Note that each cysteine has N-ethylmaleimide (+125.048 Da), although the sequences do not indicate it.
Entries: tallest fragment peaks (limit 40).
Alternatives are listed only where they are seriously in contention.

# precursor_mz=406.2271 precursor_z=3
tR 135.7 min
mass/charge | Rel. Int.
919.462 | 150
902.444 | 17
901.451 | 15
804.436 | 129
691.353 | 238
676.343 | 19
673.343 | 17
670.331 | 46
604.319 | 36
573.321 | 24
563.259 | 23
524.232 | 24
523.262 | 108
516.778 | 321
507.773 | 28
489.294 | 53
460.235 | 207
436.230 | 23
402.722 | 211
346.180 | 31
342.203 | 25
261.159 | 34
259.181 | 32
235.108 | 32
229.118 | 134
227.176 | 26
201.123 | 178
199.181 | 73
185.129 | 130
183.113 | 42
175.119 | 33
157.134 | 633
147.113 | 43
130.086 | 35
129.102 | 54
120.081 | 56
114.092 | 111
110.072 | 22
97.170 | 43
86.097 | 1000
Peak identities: 147.113 -> y1 | 489.294 -> y3 | 604.319 -> y4 | 691.353 -> y5 | 346.180 -> y5++ | 804.436 -> y6 | 402.722 -> y6++ | 919.462 -> y7 | 460.235 -> y7++ | 516.778 -> y8++ | 573.321 -> y9++ | 185.129 -> b2 | 129.102 -> y1-H2O | 130.086 -> y1-NH3 | 673.343 -> y5-H2O | 901.451 -> y7-H2O | 902.444 -> y7-NH3 | 507.773 -> y8-H2O++ | 157.134 -> a2 | 183.113 -> internal LS-H2O | 199.181 -> internal LL-CO | 201.123 -> internal LS | 227.176 -> internal LL | 229.118 -> internal LD | 342.203 -> internal LLD | 86.097 -> imm L/I
Top hit: ALLDLSDRWK, 0.99
Chemical formula: C55H89N15O16
Monoisotopic mass: 1215.6612 Da
Explained intensity: 86%
Source protein: LP02352p (Dmel\CG18596, Q9VD22)
Taxon: Drosophila melanogaster
Measured neutral mass: 1215.659 Da

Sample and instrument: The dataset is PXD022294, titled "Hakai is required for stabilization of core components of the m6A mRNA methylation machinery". Sample source (organism): Drosophila melanogaster. Proteolysis: trypsin. Instrument and fragmentation method: Q Exactive Plus, HCD.